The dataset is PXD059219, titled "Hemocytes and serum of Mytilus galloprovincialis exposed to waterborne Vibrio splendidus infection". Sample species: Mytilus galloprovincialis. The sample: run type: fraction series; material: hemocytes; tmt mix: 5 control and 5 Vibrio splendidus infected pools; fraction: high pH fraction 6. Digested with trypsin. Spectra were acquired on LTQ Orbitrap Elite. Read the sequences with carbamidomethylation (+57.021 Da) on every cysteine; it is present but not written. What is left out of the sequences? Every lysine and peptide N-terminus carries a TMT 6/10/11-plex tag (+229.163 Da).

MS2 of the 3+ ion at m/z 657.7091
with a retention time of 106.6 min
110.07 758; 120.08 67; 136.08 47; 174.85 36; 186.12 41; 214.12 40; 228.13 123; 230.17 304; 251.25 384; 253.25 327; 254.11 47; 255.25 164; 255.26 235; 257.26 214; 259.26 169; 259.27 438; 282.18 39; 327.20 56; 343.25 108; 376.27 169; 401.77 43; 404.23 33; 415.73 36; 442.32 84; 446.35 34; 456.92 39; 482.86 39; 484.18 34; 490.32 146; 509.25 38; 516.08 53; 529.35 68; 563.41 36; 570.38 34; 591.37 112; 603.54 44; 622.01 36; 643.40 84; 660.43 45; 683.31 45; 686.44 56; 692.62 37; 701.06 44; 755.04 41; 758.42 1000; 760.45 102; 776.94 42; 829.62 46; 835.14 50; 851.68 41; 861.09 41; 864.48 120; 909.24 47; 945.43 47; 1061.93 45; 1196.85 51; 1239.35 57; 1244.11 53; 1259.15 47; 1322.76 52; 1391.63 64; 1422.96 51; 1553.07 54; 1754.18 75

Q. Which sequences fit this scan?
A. IVSGGDHLVCLTNK, secure, 99%

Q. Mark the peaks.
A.
- immonium H, 110.07
- intact tag, 230.17
- b1, 343.25
- y1, 376.27
- b2, 442.32
- y2, 490.32
- b3, 529.35
- y3, 591.37
- b5, 643.40
- y4-H2O, 686.44
- b6, 758.42
- y5, 864.48

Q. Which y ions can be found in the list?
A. y1, y2, y3 and y5.